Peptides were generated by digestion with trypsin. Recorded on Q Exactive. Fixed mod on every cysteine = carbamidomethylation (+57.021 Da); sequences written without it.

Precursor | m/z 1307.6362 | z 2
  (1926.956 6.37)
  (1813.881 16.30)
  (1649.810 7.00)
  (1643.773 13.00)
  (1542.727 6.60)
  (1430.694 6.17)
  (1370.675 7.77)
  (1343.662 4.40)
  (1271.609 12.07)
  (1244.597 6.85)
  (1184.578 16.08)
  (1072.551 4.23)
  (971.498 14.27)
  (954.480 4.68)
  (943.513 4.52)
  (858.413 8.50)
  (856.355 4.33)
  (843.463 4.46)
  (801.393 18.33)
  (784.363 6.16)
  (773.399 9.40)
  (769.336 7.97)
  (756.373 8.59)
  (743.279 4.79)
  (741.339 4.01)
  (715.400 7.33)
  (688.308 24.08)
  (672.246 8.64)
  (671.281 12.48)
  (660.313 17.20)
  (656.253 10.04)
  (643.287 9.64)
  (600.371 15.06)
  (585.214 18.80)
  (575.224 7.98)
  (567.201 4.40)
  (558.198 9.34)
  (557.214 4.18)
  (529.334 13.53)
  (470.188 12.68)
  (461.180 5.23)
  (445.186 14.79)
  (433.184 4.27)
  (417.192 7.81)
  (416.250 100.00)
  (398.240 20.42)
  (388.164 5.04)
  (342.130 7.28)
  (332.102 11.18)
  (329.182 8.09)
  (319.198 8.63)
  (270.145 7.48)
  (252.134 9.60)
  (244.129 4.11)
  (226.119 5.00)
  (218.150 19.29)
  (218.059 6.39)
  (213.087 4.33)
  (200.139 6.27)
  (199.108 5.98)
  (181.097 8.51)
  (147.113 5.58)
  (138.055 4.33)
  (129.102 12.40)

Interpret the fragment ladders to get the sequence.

The 2+ precursor at m/z 1307.6362 corresponds to a neutral mass of 2613.258 Da.

y series | from C-terminus | start H2O + H+ (19.018):
y1 147.113: +128.095 = K
y2 218.150: +71.037 = A
y3 319.198: +101.048 = T
y4 416.250: +97.052 = P
y5 529.334: +113.084 = L/I
y6 600.371: +71.037 = A
y7 715.400: +115.029 = D
y8 843.463: +128.063 = Q
y(n) 1184.578: +341.115 = a gap, not read here
y(n) 1271.609: +87.031 = S
y(n) 1370.675: +99.066 = V
y(n) 1542.727: +172.052 = tentatively D + G, order unknown
y(n) 1643.773: +101.046 = T
y(n) 1813.881: +170.108 = tentatively A + V, or G + L/I, order unknown
y(n) 1926.956: +113.075 = L/I
Difference between MH+ and the last y ion: 687.31 = a gap, not read here

b ions in order from the N-terminus, measured from a proton (1.007):
b2 244.129: +243.122 = tentatively D + K, or R + S, order unknown
b4 461.180: +217.051 = tentatively C(+57.02) + G, order unknown
b5 575.224: +114.044 = N
b6 688.308: +113.084 = L/I
b7 801.393: +113.085 = L/I
b8 858.413: +57.020 = G
b9 971.498: +113.085 = L/I
b10 1072.551: +101.053 = T
b12 1244.597: +172.046 = tentatively D + G, order unknown
b13 1343.662: +99.065 = V
b14 1430.694: +87.032 = S

Reading, N- to C-terminus: {243.122}{217.051}NLLGLT{172.046}VS{341.115}QDALPTAK (unresolved stretches are given as masses). L stands for leucine or isoleucine, which have the same mass.

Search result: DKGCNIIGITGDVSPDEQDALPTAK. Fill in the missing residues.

243.122 Da is DK, whose residues add up to 243.122.
217.051 Da is GC(+57.02), whose residues add up to 217.052.
172.046 Da is GD, whose residues add up to 172.048.
341.115 Da is PDE, whose residues add up to 341.122.
Total: 2613.259 Da calculated, 2613.258 Da from the precursor.

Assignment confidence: 0.99
Fragment ions: y1-H2O at 129.102, y1 at 147.113, int. PT-H2O at 181.097, int. PT at 199.108, y2-H2O at 200.139, int. PD at 213.087, int. GC at 218.059, y2 at 218.150, b2-H2O at 226.119, b2 at 244.129, int. PTA-H2O at 252.134, int. PTA at 270.145, y3 at 319.198, int. GITG at 329.182, int. GCN at 332.102, int. PDE at 342.130, int. CNI at 388.164, y4-H2O at 398.240, y4 at 416.250, a4 at 433.184, int. GCNI at 445.186, b4 at 461.180, int. PDEQ at 470.188, y5 at 529.334, b5-H2O at 557.214, b5-NH3 at 558.198, b5 at 575.224, int. PDEQD at 585.214, y6 at 600.371, int. PDEQDA at 656.253, a6 at 660.313, b6-NH3 at 671.281, b6 at 688.308, y7 at 715.400, a7 at 773.399, b7-NH3 at 784.363, b7 at 801.393, y8 at 843.463, b8 at 858.413, b9-NH3 at 954.480, b9 at 971.498, b10 at 1072.551, y11 at 1184.578, b12 at 1244.597, y12 at 1271.609, b13 at 1343.662, y13 at 1370.675, b14 at 1430.694, y15 at 1542.727, y16 at 1643.773, y18 at 1813.881, y19 at 1926.956